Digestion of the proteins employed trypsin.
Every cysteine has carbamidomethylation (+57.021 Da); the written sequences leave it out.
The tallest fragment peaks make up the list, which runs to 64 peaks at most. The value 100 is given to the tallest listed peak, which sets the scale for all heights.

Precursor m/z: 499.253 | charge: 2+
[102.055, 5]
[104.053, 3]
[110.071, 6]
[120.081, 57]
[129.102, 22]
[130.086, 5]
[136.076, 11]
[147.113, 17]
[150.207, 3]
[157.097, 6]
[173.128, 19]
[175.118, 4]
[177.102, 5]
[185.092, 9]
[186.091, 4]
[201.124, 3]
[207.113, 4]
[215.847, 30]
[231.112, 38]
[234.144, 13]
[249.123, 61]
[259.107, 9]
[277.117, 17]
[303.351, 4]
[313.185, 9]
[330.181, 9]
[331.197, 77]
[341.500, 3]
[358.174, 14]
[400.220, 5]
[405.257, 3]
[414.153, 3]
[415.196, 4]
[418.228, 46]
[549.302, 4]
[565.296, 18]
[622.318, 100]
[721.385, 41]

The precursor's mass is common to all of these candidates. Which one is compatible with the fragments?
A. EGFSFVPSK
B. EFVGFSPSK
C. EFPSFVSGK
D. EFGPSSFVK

Answer: B, EFVGFSPSK. Tally of matched b and y ions: 3 for A, 8 for B, 3 for C and 3 for D.

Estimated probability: 99%
Peak assignments: 102.055 [a1], 120.081 [imm(F)], 129.102 [y1-H2O], 130.086 [y1-NH3], 147.113 [y1], 157.097 [int VG], 185.092 [int SP], 234.144 [y2], 249.123 [a2], 259.107 [b2-H2O], 277.117 [b2], 313.185 [y3-H2O], 331.197 [y3], 358.174 [b3-H2O], 400.220 [y4-H2O], 415.196 [b4-H2O], 418.228 [y4], 565.296 [y5], 622.318 [y6], 721.385 [y7]